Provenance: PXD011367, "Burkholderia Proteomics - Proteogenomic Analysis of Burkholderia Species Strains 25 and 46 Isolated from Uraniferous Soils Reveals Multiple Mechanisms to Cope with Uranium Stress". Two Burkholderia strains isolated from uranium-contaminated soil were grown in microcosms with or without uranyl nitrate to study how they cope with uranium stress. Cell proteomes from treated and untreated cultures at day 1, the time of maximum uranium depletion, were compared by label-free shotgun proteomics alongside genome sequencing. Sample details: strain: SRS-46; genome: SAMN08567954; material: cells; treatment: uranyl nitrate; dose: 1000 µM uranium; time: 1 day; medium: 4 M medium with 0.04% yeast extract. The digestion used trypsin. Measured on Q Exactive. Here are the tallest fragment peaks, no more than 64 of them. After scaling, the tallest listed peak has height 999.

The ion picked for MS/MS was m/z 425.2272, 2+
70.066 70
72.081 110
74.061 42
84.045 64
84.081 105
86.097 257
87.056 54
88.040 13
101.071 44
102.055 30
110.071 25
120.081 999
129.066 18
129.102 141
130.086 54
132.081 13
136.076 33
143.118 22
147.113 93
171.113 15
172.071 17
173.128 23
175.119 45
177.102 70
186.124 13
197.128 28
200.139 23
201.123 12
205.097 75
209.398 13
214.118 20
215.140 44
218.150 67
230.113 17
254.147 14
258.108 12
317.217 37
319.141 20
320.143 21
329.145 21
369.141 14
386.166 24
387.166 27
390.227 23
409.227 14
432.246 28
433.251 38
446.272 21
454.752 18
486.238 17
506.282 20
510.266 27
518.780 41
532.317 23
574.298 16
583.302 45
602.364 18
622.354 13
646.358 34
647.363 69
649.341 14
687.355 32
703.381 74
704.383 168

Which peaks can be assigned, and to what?
120.08 is F immonium, 129.10 is y1-H2O, 72.08 is V immonium, 84.08 is K-NH3 immonium, 147.11 is y1, 205.10 is b2, 177.10 is a2, 218.15 is y2, 130.09 is y1-NH3, 87.06 is N immonium, 317.22 is y3, 432.25 is y4, 386.17 is GNVD internal, 200.14 is y2-H2O, 143.12 is VA-CO internal, 329.15 is NVD internal, 214.12 is NV internal, 319.14 is b3, 172.07 is GN internal, 171.11 is VA internal, 186.12 is NV-CO internal, 88.04 is D immonium, 201.12 is y2-NH3

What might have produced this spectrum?
FGNVDVAK
Confidence: confident